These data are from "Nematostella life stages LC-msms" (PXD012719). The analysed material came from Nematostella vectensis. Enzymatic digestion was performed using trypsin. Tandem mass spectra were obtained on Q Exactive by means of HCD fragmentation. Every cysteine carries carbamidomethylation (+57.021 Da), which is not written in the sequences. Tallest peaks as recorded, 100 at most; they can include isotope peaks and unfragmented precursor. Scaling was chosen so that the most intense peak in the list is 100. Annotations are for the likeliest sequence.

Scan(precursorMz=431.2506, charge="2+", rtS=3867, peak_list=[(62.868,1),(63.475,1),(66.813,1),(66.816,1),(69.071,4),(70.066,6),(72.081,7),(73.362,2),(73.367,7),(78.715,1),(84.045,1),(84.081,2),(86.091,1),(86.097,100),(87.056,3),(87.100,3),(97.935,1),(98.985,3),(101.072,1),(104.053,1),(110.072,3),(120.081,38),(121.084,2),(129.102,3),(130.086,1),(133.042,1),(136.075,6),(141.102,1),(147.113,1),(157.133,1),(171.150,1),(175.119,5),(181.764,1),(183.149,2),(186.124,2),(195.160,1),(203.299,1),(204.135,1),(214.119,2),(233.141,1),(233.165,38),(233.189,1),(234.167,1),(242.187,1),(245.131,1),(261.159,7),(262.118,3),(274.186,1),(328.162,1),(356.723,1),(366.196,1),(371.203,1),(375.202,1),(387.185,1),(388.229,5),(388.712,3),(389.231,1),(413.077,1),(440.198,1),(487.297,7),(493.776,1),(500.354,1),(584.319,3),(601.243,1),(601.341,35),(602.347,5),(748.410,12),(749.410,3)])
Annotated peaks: 72.081 = imm. V, 86.097 = imm. L/I, 87.056 = imm. N, 87.100 = imm. L/I iso1, 120.081 = imm. F, 121.084 = imm. F iso1, 175.119 = y1, 186.124 = int. NV-CO, 214.119 = int. NV, 233.165 = a2, 234.167 = a2 iso1, 261.159 = b2, 262.118 = int. FN, 274.186 = y2, 328.162 = int. NVN, 366.196 = y6-NH3 2+, 371.203 = y3-NH3, 375.202 = b3, 388.229 = y3, 389.231 = y3 iso1, 487.297 = y4, 584.319 = y5-NH3, 601.341 = y5, 602.347 = y5 iso1, 748.410 = y6, 749.410 = y6 iso1
Candidate: IFNVNVR
Probability: 98%
Other candidates: -
Formula: C39H64N12O10; Share of listed intensity explained: 82%; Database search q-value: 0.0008; Protein's organism: Nematostella vectensis; Observed mass: 860.487 Da; Residues the ladder does not order: none